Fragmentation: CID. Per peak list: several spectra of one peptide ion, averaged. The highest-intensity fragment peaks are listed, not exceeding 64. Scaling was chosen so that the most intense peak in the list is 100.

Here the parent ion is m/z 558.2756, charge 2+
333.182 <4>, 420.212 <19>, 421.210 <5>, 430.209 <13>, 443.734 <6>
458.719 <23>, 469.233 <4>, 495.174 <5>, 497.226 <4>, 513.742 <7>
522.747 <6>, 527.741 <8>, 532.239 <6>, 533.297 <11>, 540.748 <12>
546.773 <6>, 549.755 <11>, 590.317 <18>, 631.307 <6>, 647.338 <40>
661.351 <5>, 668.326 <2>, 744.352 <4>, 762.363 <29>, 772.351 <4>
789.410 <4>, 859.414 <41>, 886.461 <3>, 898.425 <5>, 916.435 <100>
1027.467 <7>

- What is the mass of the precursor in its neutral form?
  That works out to 1114.537 Da: (m/z − 1.00728) × 2.

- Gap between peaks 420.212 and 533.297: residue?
  The gap is 113.085, which matches leucine or isoleucine (L/I), residue mass 113.084.

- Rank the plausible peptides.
  AQGPDGGISASR (confidence 0.99)

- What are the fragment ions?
  333.182 -> y(3); 420.212 -> y(4); 533.297 -> y(5); 590.317 -> y(6); 647.338 -> y(7); 762.363 -> y(8); 859.414 -> y(9); 430.209 -> y(9)(2+); 916.435 -> y(10); 458.719 -> y(10)(2+); 522.747 -> y(11)(2+); 744.352 -> y(8)-H2O; 421.210 -> y(9)-H2O(2+); 898.425 -> y(10)-H2O; 1027.467 -> y(11)-NH3; 513.742 -> y(11)-H2O(2+); 549.755 -> prec-NH3(2+)